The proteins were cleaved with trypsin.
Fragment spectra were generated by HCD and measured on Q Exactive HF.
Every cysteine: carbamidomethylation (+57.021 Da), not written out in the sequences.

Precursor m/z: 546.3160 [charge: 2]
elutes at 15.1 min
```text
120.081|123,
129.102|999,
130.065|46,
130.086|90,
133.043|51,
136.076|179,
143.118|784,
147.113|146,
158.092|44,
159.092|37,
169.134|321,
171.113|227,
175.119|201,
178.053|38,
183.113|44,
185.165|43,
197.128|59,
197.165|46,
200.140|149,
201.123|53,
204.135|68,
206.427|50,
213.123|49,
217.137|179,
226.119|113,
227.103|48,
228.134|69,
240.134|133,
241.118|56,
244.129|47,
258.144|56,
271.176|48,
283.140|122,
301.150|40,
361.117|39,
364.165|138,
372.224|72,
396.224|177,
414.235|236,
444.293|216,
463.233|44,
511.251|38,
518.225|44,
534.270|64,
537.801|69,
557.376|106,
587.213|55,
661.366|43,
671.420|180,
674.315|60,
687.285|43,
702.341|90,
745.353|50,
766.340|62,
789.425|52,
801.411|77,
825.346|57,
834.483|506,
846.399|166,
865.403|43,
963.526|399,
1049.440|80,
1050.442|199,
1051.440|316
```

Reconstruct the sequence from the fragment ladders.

The neutral mass calculated from the precursor m/z 546.3160 and charge 2+ is 1090.617 Da.

Reading from the C-terminal end, the y series starts at water plus a proton (19.018):
y1 175.119: +156.101 = R
y 444.293: +269.174 = a gap that could be L/I + R
y 557.376: +113.083 = L/I
y 671.420: +114.044 = N
y 834.483: +163.063 = Y
y 963.526: +129.043 = E
From: last y ion; to: whole peptide (MH+); difference: 128.10 = K

These steps get as far as KEYNL<269.174>R, leaving the gaps open. Each L may be isoleucine.

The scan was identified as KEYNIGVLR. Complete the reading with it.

269.174 Da is GVL, whose residues add up to 269.174.
The peptide's calculated mass is 1090.613 Da.

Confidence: 0.99
Peak assignments: y7 834.483, y8 963.526, y4 444.293, y1 175.119, y6 671.420, imm Y 136.076, b2-H2O 240.134, y5 557.376, p-NH3²⁺ 537.801, b2-NH3 241.118, b2 258.144, y2-NH3 271.176, y1-NH3 158.092, b4-NH3 518.225